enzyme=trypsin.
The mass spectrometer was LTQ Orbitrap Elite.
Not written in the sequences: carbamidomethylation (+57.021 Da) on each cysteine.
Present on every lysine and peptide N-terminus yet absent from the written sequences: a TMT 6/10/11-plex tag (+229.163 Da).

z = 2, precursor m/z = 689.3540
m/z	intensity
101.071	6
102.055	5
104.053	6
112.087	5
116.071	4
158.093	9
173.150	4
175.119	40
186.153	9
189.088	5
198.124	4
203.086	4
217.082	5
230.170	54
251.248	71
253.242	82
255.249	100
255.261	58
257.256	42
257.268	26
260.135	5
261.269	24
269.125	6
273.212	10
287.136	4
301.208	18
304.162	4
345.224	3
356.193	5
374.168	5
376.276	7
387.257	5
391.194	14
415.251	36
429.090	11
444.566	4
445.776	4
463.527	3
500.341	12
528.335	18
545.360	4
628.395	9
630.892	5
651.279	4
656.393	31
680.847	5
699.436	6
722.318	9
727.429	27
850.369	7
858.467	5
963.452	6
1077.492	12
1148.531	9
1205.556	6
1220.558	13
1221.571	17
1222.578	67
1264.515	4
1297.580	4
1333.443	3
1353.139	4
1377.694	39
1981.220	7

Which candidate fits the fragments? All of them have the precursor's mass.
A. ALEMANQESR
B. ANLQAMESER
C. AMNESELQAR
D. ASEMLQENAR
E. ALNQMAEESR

ANLQAMESER, listed as B. How many b and y ions match? 4 for A, 14 for B, 3 for C, 3 for D and 9 for E.

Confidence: 0.99
Marked peaks: {"175.119": "y1", "304.162": "y2", "391.194": "y3", "651.279": "y5", "722.318": "y6", "850.369": "y7", "963.452": "y8", "1077.492": "y9", "301.208": "b1", "415.251": "b2", "528.335": "b3", "656.393": "b4", "727.429": "b5", "858.467": "b6", "158.093": "y1-NH3", "287.136": "y2-NH3", "374.168": "y3-NH3", "273.212": "a1", "387.257": "a2", "500.341": "a3", "628.395": "a4", "699.436": "a5", "680.847": "p-NH3^2+", "1377.694": "p", "356.193": "int. NLQ", "101.071": "Q immonium", "102.055": "E immonium", "104.053": "M immonium", "112.087": "R-NH3 immonium", "230.170": "intact tag"}